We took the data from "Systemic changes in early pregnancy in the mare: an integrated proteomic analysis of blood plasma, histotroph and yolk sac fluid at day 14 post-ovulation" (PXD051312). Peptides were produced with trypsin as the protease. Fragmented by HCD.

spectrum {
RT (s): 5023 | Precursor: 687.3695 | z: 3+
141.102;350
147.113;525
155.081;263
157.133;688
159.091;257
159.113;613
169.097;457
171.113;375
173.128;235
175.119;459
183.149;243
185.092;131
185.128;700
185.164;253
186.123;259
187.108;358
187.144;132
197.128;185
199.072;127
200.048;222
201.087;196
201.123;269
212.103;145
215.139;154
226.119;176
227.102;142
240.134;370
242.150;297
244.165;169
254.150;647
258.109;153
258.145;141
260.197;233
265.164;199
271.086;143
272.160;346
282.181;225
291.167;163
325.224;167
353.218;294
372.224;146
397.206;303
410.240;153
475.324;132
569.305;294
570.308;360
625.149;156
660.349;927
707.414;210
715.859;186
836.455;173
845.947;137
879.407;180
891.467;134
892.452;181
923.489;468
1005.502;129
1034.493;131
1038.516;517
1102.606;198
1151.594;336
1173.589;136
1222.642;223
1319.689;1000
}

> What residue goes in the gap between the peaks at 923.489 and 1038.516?
The observed gap, 115.027, agrees with the residue mass of aspartate (D), 115.027.

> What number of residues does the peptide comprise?
It contains 20 residues.

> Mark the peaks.
- y1 +K, 147.113
- y2 +L, 260.197
- y4 +SK, 475.324
- y6 +MT, 707.414
- y7 +E, 836.455
- y8 +S, 923.489
- y9 +D, 1038.516
- y10 +L, 1151.594
- y11 +A, 1222.642
- y12 +P, 1319.689
- y12++, 660.349
- b2 +LA, 185.128
- b3 +S, 272.160
- y13-H2O++, 715.859
- b3-H2O, 254.150
- b4-H2O, 353.218
- b18-NH3++, 892.452
- a2, 157.133
- a3, 244.165
- internal PA-CO, 141.102
- internal SV-CO, 159.113
- internal PA, 169.097
- internal LG, 171.113
- internal SV, 187.108
- internal AE, 201.087
- internal EP, 227.102
- internal ASV-H2O, 240.134
- internal LGA, 242.150
- internal GAE, 258.109
- internal ASV, 258.145
- internal PAL, 282.181
- internal PALD, 397.206

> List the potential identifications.
  LASVLGAEPALDSEMTSKLK (0.99)

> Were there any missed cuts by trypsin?
The peptide has 1, after K18.

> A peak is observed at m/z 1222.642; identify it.
You are looking at y11 at m/z 1222.642, which corresponds to the last 11 residues (ALDSEMTSKLK), charge 1+.

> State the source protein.
Dipeptidyl peptidase 3 (DPP3, F6TNY4), residues 216 to 235.